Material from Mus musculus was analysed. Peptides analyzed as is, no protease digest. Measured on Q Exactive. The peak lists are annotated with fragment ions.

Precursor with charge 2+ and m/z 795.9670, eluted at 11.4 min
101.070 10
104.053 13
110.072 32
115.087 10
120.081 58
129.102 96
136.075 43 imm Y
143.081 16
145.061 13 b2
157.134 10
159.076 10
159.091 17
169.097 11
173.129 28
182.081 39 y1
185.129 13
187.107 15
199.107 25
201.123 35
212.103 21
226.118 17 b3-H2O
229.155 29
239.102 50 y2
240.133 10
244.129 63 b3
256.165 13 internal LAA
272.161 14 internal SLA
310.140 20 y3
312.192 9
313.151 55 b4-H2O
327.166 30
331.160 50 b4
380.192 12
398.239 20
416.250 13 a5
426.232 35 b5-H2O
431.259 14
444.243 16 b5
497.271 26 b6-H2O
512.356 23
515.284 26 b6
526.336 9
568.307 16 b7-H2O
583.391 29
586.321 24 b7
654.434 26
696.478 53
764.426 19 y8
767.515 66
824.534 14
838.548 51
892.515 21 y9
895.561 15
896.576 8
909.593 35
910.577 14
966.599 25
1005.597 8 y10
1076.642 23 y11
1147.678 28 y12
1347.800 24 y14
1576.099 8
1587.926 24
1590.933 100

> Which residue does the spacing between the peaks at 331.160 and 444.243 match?
gap=113.083; residue=leucine or isoleucine (L/I); residue mass=113.084

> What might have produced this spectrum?
SGVSLAALKKALAAAGY [0.99]

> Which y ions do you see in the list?
y1, y2, y3, y8, y9, y10, y11, y12 and y14.

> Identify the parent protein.
Histone H1.2 (H1-2, P15864), residues 55 to 71 (not unique: other genes encoding it, 2).

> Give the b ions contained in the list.
b2, b3, b4, b5, b6 and b7.

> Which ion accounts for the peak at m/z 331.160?
The annotation at m/z 331.160 is b4, which stands for the first 4 residues (SGVS), charge 1+.